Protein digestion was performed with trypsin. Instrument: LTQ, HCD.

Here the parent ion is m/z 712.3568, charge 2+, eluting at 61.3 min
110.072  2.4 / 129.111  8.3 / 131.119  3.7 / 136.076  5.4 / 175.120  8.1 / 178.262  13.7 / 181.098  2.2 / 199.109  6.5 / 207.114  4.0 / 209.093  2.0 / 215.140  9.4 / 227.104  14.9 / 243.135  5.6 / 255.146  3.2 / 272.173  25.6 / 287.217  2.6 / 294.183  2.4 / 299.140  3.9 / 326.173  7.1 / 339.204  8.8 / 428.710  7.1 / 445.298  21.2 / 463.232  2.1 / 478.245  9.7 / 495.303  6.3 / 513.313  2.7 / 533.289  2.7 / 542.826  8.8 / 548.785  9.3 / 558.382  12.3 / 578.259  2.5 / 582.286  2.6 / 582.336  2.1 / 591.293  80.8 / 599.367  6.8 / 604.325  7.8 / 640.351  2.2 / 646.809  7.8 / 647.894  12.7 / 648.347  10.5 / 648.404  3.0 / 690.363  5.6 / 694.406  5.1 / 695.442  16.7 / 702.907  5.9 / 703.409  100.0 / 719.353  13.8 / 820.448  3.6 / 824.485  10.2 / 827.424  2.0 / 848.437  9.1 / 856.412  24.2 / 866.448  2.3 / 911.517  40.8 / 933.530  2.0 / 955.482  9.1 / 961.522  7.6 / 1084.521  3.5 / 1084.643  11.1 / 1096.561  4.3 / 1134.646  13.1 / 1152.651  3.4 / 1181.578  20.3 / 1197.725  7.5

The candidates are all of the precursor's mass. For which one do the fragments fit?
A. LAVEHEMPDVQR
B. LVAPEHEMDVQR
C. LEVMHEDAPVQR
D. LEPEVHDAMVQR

Answer: D, LEPEVHDAMVQR. Count the b and y ions that match: 1 for A, 1 for B, 4 for C and 12 for D.

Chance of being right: 99%
Fragment annotation:
591.29  y(10) 2+
856.41  y(7)
1181.58  y(10)
719.35  y(6)
478.25  y(8) 2+
215.14  a(2)
955.48  y(8)
175.12  y(1)
646.81  y(11)-H2O 2+
604.33  y(5)
326.17  PEV internal
428.71  y(7) 2+
243.14  b(2)
1084.52  y(9)
533.29  y(4)
582.29  y(10)-H2O 2+
578.26  PEVHD internal
110.07  imm H
463.23  PEVH internal